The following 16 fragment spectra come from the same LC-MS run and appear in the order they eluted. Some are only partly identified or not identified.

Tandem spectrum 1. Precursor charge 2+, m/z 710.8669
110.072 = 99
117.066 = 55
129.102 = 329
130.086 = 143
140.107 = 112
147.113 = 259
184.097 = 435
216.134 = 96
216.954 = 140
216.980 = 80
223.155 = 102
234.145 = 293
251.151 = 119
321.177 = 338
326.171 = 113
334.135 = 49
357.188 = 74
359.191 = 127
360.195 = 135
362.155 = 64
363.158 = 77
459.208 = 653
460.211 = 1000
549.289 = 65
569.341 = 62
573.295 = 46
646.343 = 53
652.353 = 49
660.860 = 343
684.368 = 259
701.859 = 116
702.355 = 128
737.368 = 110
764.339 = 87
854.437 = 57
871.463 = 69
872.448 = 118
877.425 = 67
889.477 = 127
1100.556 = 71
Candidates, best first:
1) RAEVLDSTK[Succinyl]SSK	very strong
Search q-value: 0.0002
Source protein: Cytochrome b-c1 complex subunit Rieske, mitochondrial (Uqcrfs1, Q9CR68)
Residues: 93-104
Measured neutral mass: 1419.719 Da
Explained peaks:
129.102	y1-H2O
130.086	y1-NH3
147.113	y1
216.134	y2-H2O
234.145	y2
321.177	y3
357.188	b3
549.289	y4
569.341	b5
684.368	b6
701.859	precursor-H2O^2+
702.355	precursor-NH3^2+
737.368	y6
854.437	b8-H2O
872.448	b8
1100.556	b9

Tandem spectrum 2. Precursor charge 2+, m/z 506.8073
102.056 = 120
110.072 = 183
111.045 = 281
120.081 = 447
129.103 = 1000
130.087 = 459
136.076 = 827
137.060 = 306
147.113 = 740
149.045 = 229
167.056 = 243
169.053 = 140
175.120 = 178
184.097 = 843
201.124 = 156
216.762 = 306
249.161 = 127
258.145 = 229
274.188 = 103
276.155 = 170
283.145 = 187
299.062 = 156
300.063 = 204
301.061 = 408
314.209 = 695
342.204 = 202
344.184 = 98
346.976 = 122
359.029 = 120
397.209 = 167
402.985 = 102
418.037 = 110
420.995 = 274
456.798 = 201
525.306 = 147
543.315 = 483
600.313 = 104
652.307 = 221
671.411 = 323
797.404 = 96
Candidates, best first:
1) K[Succinyl]LKPGLEK	very strong
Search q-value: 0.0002
Source protein: 2',3'-cyclic-nucleotide 3'-phosphodiesterase (Cnp, P16330)
Residues: 175-182
Measured neutral mass: 1011.600 Da
Explained peaks:
102.056	imm(E)
129.103	y1-H2O
130.087	y1-NH3
147.113	y1
201.124	a1
258.145	y2-H2O
276.155	y2
314.209	a2
342.204	b2
397.209	PGLE internal
525.306	y5-H2O
543.315	y5
671.411	y6

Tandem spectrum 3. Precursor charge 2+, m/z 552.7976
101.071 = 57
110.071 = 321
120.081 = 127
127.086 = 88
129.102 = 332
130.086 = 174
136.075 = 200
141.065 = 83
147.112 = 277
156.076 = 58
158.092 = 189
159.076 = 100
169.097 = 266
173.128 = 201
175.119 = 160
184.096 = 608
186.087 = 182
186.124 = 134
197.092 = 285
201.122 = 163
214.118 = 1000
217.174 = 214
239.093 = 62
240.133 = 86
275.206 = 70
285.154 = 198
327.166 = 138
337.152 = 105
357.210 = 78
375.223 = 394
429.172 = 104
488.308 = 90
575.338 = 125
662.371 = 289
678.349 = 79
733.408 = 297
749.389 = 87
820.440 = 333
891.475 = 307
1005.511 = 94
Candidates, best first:
1) VNASASSLK[Succinyl]K	very strong
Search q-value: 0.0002
Source protein: Fascin (Fscn1, Q61553)
Residues: 33-42
Measured neutral mass: 1103.581 Da
Explained peaks:
129.102	y1-H2O
130.086	y1-NH3
141.065	AS-H2O internal
147.112	y1
158.092	NA-CO internal
159.076	AS internal
173.128	SL-CO internal
186.087	NA internal
186.124	a2
197.092	b2-NH3
201.122	SL internal
214.118	b2
285.154	b3
357.210	y2-H2O
375.223	y2
488.308	y3
575.338	y4
662.371	y5
733.408	y6
820.440	y7
891.475	y8
1005.511	y9

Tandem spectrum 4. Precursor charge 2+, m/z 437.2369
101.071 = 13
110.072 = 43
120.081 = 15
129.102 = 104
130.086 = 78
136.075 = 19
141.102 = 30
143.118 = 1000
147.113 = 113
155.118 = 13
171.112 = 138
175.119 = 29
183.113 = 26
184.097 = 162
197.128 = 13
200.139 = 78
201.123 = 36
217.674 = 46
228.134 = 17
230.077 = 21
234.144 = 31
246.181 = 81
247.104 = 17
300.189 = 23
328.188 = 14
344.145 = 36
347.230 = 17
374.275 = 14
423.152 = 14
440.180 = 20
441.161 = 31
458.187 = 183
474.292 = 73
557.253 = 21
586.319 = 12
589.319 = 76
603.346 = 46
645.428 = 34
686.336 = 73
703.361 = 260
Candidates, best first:
1) GLNDK[Succinyl]VK	very strong
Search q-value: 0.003
Source protein: Trifunctional enzyme subunit alpha, mitochondrial (Hadha, Q8BMS1)
Residues: 407-413
Measured neutral mass: 872.459 Da
Explained peaks:
129.102	y1-H2O
130.086	y1-NH3
143.118	a2
147.113	y1
171.112	b2
200.139	LN-CO internal
228.134	LN internal
230.077	ND internal
246.181	y2
300.189	K[Succinyl]V-CO internal
328.188	K[Succinyl]V internal
344.145	DK[Succinyl] internal
458.187	NDK[Succinyl] internal
474.292	y3
557.253	NDK[Succinyl]V internal
589.319	y4
686.336	y5-NH3
703.361	y5

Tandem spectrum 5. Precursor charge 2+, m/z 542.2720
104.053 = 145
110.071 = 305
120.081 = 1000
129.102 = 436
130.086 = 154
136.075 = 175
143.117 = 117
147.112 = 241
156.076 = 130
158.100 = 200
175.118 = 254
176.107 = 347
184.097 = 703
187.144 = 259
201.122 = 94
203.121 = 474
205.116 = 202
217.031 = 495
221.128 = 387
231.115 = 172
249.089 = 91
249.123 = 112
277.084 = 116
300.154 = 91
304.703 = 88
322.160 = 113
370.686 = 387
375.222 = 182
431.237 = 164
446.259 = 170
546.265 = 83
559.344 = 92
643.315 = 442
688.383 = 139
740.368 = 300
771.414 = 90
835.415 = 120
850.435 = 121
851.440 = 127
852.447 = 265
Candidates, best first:
1) FTM[Oxidation]ELAK[Succinyl]K	very strong
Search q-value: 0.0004
Source protein: Glutamate dehydrogenase 1, mitochondrial (Glud1, P26443)
Residues: 205-212
Measured neutral mass: 1082.529 Da
Explained peaks:
104.053	imm(M)
120.081	imm(F)
129.102	y1-H2O
130.086	y1-NH3
147.112	y1
221.128	a2
231.115	b2-H2O
249.123	b2
375.222	y2
446.259	y3
559.344	y4
688.383	y5
835.415	y6

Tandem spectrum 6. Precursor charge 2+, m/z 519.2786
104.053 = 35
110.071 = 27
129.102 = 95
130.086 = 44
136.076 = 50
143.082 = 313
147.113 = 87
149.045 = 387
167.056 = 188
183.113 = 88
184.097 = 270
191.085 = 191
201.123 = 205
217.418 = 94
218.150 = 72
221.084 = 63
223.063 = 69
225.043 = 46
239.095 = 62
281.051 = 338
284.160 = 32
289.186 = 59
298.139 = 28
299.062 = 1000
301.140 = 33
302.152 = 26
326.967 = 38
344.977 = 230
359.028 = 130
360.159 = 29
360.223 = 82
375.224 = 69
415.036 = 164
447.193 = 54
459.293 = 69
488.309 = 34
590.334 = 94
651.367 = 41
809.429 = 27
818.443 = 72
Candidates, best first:
1) EVSAYIK[Succinyl]K	strong
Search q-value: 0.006
Source protein: Elongation factor 1-alpha 2 (Eef1a2, P62631)
Residues: 173-180
Measured neutral mass: 1036.543 Da
Explained peaks:
129.102	y1-H2O
130.086	y1-NH3
136.076	imm(Y)
147.113	y1
201.123	a2
298.139	b3-H2O
375.224	y2
488.309	y3
651.367	y4

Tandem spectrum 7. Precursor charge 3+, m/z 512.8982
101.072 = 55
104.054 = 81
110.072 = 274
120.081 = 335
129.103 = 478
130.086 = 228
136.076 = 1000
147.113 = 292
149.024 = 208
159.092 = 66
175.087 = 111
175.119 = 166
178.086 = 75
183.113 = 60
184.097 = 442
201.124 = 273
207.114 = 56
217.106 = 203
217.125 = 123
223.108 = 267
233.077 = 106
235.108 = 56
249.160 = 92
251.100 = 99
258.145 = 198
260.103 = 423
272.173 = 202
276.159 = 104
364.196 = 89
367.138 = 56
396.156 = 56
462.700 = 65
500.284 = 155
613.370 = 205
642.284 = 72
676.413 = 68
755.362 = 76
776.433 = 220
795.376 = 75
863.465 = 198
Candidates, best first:
1) MK[Succinyl]M[Oxidation]FQLHNDEK	moderate
2) M[Oxidation]K[Succinyl]MFQLHNDEK	very weak
The fragments leave the site open.
Source protein: Acyl-coenzyme A thioesterase 9, mitochondrial (Acot9, Q9R0X4)
Residues: 182-192
Measured neutral mass: 1535.673 Da
Explained peaks (first sequence):
101.072	imm(Q)
104.054	imm(M)
110.072	imm(H)
120.081	imm(F)
129.103	y1-H2O
130.086	y1-NH3
147.113	y1
258.145	y2-H2O
276.159	y2
367.138	HND internal
642.284	y5
755.362	y6

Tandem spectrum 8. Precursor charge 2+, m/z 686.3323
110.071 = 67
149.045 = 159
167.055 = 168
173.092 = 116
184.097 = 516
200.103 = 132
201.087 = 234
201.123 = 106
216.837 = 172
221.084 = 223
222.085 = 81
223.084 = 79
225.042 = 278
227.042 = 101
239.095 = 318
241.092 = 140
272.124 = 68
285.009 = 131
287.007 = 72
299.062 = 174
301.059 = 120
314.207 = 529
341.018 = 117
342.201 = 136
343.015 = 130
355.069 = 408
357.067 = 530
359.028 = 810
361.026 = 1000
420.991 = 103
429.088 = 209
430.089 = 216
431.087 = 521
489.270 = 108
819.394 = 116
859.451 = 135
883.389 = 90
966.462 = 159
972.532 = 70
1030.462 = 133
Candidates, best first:
1) K[Succinyl]LFSGATM[Oxidation]ASSR	weak
Measured neutral mass: 1370.650 Da
Explained peaks:
201.123	a1
314.207	a2
342.201	b2
489.270	b3
819.394	y9-CH4SO
883.389	y9
966.462	y10-CH4SO
1030.462	y10

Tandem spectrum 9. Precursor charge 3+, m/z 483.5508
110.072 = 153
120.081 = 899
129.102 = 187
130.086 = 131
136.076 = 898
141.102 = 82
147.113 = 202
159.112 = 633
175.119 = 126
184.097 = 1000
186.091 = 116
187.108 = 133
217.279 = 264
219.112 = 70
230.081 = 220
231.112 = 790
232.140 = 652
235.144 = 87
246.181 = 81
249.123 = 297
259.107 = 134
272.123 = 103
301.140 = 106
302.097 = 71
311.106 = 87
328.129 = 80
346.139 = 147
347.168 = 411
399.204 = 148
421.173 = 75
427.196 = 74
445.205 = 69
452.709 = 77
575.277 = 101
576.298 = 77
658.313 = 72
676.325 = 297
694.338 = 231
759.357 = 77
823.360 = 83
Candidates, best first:
1) EFSVYM[Oxidation]TK[Succinyl]DGR	very strong
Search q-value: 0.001
Source protein: Aspartate aminotransferase, mitochondrial (Got2, P05202)
Residues: 397-407
Measured neutral mass: 1447.631 Da
Explained peaks:
120.081	imm(F)
136.076	imm(Y)
159.112	SV-CO internal
175.119	y1
187.108	SV internal
232.140	y2
249.123	a2
259.107	b2-H2O
311.106	YM[Oxidation] internal
346.139	b3-H2O
347.168	y3
445.205	b4-H2O
575.277	y4
658.313	y5-H2O
676.325	y5
759.357	y6-CH4SO
823.360	y6

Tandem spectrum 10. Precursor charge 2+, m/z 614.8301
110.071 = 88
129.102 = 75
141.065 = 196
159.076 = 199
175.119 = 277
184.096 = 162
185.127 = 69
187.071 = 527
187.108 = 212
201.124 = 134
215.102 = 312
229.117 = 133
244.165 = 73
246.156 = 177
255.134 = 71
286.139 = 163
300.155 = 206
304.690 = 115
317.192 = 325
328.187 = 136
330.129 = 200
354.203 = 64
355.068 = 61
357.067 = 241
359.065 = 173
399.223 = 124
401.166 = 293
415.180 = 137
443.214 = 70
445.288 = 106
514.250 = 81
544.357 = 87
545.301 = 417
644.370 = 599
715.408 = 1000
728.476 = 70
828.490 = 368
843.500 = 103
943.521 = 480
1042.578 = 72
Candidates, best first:
1) ADVDLAVK[Succinyl]AAR	very strong
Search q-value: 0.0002
Source protein: Aldehyde dehydrogenase X, mitochondrial (Aldh1b1, Q9CZS1)
Residues: 76-86
Measured neutral mass: 1227.646 Da
Explained peaks:
159.076	a2
175.119	y1
185.127	LA internal
187.071	b2
187.108	DV-CO internal
201.124	DL-CO internal
215.102	DV internal
229.117	DL internal
246.156	y2
286.139	b3
300.155	K[Succinyl]A internal
317.192	y3
328.187	VK[Succinyl] internal
330.129	DVD internal
399.223	AVK[Succinyl] internal
401.166	b4
443.214	DVDL internal
514.250	b5
545.301	y4
644.370	y5
715.408	y6
828.490	y7
943.521	y8
1042.578	y9

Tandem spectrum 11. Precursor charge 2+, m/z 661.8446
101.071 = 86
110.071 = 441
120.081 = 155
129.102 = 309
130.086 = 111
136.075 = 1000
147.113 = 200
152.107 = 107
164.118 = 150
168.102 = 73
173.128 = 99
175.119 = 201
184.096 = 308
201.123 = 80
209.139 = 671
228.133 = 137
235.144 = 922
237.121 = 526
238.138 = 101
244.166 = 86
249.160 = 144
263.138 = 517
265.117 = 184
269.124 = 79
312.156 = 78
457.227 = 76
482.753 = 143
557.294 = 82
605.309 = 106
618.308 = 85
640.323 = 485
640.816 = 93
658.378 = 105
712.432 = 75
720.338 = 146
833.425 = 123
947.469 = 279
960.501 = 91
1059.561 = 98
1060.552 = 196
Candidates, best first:
1) VYINLDK[Succinyl]ETK	very strong
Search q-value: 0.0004
Source protein: NADH dehydrogenase [ubiquinone] iron-sulfur protein 6, mitochondrial (Ndufs6, P52503)
Residues: 91-100
Measured neutral mass: 1321.675 Da
Explained peaks:
129.102	y1-H2O
130.086	y1-NH3
136.075	imm(Y)
147.113	y1
228.133	IN internal
235.144	a2
263.138	b2
457.227	LDK[Succinyl] internal
605.309	y4
720.338	y5
833.425	y6
947.469	y7
1060.552	y8

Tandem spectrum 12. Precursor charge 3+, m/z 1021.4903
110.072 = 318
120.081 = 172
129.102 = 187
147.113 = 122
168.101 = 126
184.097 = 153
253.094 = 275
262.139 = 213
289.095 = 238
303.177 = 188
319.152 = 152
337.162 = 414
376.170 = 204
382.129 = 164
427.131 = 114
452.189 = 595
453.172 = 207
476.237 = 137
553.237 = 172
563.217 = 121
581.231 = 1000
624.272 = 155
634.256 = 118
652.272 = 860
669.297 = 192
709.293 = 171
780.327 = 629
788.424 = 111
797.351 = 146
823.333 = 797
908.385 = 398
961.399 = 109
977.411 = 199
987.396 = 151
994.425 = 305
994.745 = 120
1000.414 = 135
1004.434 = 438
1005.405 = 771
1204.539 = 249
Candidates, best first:
1) KTFPTVNPSTGEVIC[Carbamidomethyl]QVAEGNK[Succinyl]EDVDK	weak
2) K[Succinyl]TFPTVNPSTGEVIC[Carbamidomethyl]QVAEGNKEDVDK	very weak
The fragments leave the site open.
Measured neutral mass: 3061.449 Da
Explained peaks (first sequence):
120.081	imm(F)
129.102	y1-H2O
147.113	y1
262.139	y2
476.237	y4
788.424	b7
1004.434	y8
1204.539	y10

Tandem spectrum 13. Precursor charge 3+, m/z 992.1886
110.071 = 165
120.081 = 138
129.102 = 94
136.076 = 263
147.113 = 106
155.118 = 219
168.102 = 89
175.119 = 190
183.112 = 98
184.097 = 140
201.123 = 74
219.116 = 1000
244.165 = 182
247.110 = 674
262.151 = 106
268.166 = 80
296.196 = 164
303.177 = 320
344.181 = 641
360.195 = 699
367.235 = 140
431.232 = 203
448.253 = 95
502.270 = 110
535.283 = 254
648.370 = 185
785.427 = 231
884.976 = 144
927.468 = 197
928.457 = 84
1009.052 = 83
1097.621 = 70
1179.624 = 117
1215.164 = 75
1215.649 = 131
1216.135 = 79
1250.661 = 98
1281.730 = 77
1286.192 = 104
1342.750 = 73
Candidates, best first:
1) M[Oxidation]VLAAAGGVEHQQLLDLAQK[Succinyl]HLSSVSR	strong
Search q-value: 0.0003
Source protein: Cytochrome b-c1 complex subunit 1, mitochondrial (Uqcrc1, Q9CZ13)
Residues: 229-255
Measured neutral mass: 2973.544 Da
Explained peaks:
110.071	imm(H)
175.119	y1
183.112	b2-CH4SO
201.123	LS internal
219.116	a2
247.110	b2
262.151	y2
296.196	b3-CH4SO
360.195	b3
367.235	b4-CH4SO
431.232	b4
448.253	y4
502.270	b5
535.283	y5
648.370	y6
785.427	y7

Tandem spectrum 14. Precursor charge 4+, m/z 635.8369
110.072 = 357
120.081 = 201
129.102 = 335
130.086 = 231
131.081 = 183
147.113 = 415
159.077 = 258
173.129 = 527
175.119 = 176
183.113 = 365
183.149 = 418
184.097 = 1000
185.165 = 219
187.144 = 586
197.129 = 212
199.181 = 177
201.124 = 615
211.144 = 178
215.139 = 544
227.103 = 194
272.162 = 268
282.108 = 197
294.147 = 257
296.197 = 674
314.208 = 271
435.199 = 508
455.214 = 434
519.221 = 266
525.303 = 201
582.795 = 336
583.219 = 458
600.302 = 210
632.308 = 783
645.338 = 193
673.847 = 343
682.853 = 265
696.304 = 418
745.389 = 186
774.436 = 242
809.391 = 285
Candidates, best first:
1) RDYPLPDVAHVTMLSASQK[Succinyl]ALK	strong
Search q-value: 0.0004
Source protein: Cytochrome c oxidase subunit 4 isoform 1, mitochondrial (Cox4i1, P19783)
Residues: 42-63
Measured neutral mass: 2539.318 Da
Explained peaks:
110.072	imm(H)
129.102	y1-H2O
130.086	y1-NH3
147.113	y1
272.162	LSA internal
314.208	y3-NH3
435.199	b3
582.795	b10^2+
645.338	b5
673.847	b12-H2O^2+
682.853	b12^2+
774.436	y6

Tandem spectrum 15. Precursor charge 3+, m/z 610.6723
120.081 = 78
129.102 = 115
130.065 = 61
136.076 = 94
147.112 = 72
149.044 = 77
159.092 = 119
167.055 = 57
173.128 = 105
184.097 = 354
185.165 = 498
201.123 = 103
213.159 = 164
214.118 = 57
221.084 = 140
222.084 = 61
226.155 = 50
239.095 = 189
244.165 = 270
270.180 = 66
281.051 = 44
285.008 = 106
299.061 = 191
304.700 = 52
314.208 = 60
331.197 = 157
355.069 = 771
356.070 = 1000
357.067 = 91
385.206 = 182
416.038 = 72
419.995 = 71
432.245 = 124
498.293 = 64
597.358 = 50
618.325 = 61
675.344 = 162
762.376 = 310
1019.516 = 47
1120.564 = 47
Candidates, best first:
1) VIGVK[Succinyl]LTGSLSGWTSPK	very strong
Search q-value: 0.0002
Source protein: Aconitate hydratase, mitochondrial (Aco2, Q99KI0)
Residues: 229-245
Measured neutral mass: 1828.995 Da
Explained peaks:
129.102	y1-H2O
147.112	y1
159.092	imm(W)
185.165	a2
213.159	b2
226.155	y2-H2O
244.165	y2
270.180	b3
331.197	y3
385.206	GVK[Succinyl] internal
432.245	y4
498.293	IGVK[Succinyl] internal
597.358	b5
618.325	y5
675.344	y6
762.376	y7
1019.516	y10
1120.564	y11

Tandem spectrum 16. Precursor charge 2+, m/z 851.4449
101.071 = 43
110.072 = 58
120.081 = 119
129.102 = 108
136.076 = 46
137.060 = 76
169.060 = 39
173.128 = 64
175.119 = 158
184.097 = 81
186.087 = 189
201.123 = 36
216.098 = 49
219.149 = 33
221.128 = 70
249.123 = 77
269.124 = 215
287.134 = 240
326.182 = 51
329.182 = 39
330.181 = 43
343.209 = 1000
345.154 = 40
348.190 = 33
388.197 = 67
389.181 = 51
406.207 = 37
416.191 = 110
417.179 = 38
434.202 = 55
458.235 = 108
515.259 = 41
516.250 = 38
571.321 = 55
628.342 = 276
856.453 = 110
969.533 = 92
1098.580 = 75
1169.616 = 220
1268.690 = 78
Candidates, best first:
1) ANTFVAELK[Succinyl]GLDPAR	very strong
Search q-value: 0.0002
Source protein: Malate dehydrogenase, mitochondrial (Mdh2, P08249)
Residues: 177-191
Measured neutral mass: 1700.875 Da
Explained peaks:
120.081	imm(F)
169.060	b2-NH3
175.119	y1
186.087	b2
216.098	NT internal
221.128	TF-CO internal
249.123	TF internal
269.124	b3-H2O
287.134	b3
326.182	y3-NH3
330.181	TFV-H2O internal
343.209	y3
348.190	TFV internal
406.207	a4
416.191	b4-H2O
417.179	b4-NH3
434.202	b4
458.235	y4
515.259	b5-H2O
516.250	b5-NH3
571.321	y5
628.342	y6
856.453	y7
969.533	y8
1098.580	y9
1169.616	y10
1268.690	y11

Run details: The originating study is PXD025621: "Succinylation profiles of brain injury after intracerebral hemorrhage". Species sampled: Mus musculus. The study asks how lysine succinylation of brain proteins changes after intracerebral hemorrhage in mice. Hemorrhage was induced by collagenase injection into the left striatum, with saline-injected sham controls. Brain tissue was taken 3 days later for label-free quantitative succinylproteomics, with three biological replicates per group. Experimental condition: strain: C57BL/6; material: brain tissue; treatment: sham (saline injection); time: 3 days after surgery; extract: succinyllysine-enriched peptides. Protease for the digest: trypsin. Setup: Q Exactive HF, HCD.